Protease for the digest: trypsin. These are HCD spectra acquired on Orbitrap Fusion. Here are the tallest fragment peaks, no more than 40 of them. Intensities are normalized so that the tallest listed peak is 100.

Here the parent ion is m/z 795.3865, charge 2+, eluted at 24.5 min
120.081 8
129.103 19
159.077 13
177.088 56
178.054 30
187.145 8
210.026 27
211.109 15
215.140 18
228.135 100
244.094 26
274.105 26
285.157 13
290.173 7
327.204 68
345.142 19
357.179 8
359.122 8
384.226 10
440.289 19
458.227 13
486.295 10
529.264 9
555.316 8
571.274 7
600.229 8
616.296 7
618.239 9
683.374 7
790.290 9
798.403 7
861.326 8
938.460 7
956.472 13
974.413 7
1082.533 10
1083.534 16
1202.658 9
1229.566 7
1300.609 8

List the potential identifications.
VQVIDQDSATGDALTG, 99%

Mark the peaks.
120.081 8 ?
129.103 19 ?
159.077 13 y2-H2O
177.088 56 y2
178.054 30 ?
187.145 8 internal LT-CO
210.026 27 ?
211.109 15 b2-NH3
215.140 18 internal LT
228.135 100 b2
244.094 26 internal DQ
274.105 26 internal DSA
285.157 13 ?
290.173 7 y3
327.204 68 b3
345.142 19 internal ATGD
357.179 8 internal IDQ
359.122 8 internal DQD
384.226 10 ?
440.289 19 b4
458.227 13 y5-H2O
486.295 10 ?
529.264 9 ?
555.316 8 b5
571.274 7 ?
600.229 8 ?
616.296 7 y7-H2O
618.239 9 ?
683.374 7 b6
790.290 9 ?
798.403 7 b7
861.326 8 ?
938.460 7 b9-H2O
956.472 13 b9
974.413 7 ?
1082.533 10 ?
1083.534 16 ?
1202.658 9 ?
1229.566 7 b12
1300.609 8 b13

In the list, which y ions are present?
y2 and y3.

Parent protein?
S-layer protein (KsCSTR_09970, A0A6G7GLF5, Kuenenia stuttgartiensis), residues 256 to 271.

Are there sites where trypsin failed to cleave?
None present.